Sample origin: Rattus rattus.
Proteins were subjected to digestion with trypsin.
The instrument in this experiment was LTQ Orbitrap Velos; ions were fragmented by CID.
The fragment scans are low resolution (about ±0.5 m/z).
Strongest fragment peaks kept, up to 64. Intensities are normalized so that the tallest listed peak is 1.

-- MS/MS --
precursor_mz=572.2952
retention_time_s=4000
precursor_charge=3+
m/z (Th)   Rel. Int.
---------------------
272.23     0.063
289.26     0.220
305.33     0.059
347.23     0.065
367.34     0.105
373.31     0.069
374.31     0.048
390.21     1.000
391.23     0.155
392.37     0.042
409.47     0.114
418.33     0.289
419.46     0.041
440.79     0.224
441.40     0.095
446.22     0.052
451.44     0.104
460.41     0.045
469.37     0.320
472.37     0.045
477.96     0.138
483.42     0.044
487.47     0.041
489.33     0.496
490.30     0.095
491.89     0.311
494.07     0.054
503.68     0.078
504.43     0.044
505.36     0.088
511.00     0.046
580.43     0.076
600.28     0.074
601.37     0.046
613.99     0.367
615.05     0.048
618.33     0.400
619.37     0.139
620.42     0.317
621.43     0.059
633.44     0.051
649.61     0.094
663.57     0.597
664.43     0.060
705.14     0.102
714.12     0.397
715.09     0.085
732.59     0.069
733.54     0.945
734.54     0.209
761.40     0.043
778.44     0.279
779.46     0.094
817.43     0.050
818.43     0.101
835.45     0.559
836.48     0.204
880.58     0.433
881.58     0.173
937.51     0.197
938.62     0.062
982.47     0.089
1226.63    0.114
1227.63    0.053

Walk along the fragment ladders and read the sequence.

Precursor m/z 572.2952 at 3+ works out to 1713.864 Da neutral mass.

y ladder as read from the C-terminus, with water plus a proton (19.018) as the base:
y2 289.26: +270.24 = perhaps N + R (order unknown)
y3 390.21: +100.95 = T
y4 489.33: +99.12 = V
y5 618.33: +129.00 = E
y6 778.44: +160.11 = C(+57.02)
y7 835.45: +57.01 = G
y8 982.47: +147.02 = F
What is left from the last y ion to MH+: 732.40 = a stretch that the mass alone does not identify

From the N-terminus, the b series, with one proton (1.007) as its origin:
b2 505.36: +504.35 = perhaps A + E, or L/I + S, or T + V, after taking off the terminal +304.21 (order unknown)
b3 620.42: +115.06 = D
b4 733.54: +113.12 = L/I
b5 880.58: +147.04 = F
b6 937.51: +56.93 = G
b8 1226.63: +289.12 = perhaps C(+57.02) + E (order unknown)

Result: [504.35 Da]DLFGC(+57.02)EVT[270.24 Da], incomplete where a mass is shown. Mass does not tell L from I, so L stands for either.

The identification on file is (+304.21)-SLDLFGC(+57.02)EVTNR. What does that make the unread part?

The gap of 504.35 is (+304.21)-SL, calculated 504.321.
The gap of 270.24 is NR, calculated 270.144.
Calculated mass 1713.866 Da; observed 1713.864 Da.

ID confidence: high
Matched peaks: y2-NH3 (272.23), y2 (289.26), b4²⁺ (367.34), y3-NH3 (373.31), y3 (390.21), y3 M+1 (391.23), y7-H2O²⁺ (409.47), y7²⁺ (418.33), b5²⁺ (440.79), b6-H2O²⁺ (460.41), b6²⁺ (469.37), y4-NH3 (472.37), b2-H2O (487.47), y4 (489.33), y4 M+1 (490.30), y8²⁺ (491.89), b2 (505.36), y5-H2O (600.28), b8²⁺ (613.99), y5 (618.33), y5 M+1 (619.37), b3 (620.42), b3 M+1 (621.43), b9²⁺ (663.57), b10-H2O²⁺ (705.14), b10²⁺ (714.12), b4 (733.54), b4 M+1 (734.54), y6-NH3 (761.40), y6 (778.44), y6 M+1 (779.46), y7-H2O (817.43), y7-NH3 (818.43), y7 (835.45), y7 M+1 (836.48), b5 (880.58), b5 M+1 (881.58), b6 (937.51), b6 M+1 (938.62), y8 (982.47), b8 (1226.63), b8 M+1 (1227.63)